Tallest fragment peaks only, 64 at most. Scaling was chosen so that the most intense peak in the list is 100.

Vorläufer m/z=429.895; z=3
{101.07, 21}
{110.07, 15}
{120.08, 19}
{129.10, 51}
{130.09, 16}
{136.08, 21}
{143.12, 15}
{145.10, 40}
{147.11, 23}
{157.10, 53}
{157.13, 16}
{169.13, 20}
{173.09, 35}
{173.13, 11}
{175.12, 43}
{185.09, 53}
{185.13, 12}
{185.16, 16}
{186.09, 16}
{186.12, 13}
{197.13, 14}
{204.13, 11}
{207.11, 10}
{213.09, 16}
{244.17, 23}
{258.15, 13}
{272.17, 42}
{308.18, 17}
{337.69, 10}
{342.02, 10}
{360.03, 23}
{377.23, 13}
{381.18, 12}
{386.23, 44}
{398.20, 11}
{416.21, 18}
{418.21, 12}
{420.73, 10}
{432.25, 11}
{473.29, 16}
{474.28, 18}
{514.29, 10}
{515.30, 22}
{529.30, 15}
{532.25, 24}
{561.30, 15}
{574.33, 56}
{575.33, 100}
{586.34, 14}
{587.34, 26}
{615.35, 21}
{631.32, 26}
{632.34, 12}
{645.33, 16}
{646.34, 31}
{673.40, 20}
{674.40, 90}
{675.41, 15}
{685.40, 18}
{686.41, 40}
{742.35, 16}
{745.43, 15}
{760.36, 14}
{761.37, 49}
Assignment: GKTEIQVNC(pam)PK [40%]
Precursor neutral mass: 1286.663 Da
Marked peaks: imm Q = 101.07 | y1-H2O = 129.10 | y1-NH3 = 130.09 | y1 = 147.11 | b2 = 186.12 | y2 = 244.17 | b4-H2O = 398.20 | b4 = 416.21 | y3 = 418.21 | b5 = 529.30 | y4 = 532.25 | y5 = 631.32 | y6-NH3 = 742.35

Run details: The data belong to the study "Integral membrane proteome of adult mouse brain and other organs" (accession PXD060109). The sample is from Mus musculus. The sample: genotype: wild type; material: intestine; extract: integral membrane fraction (carbonate-extracted); time: adult. The proteins were cleaved with trypsin.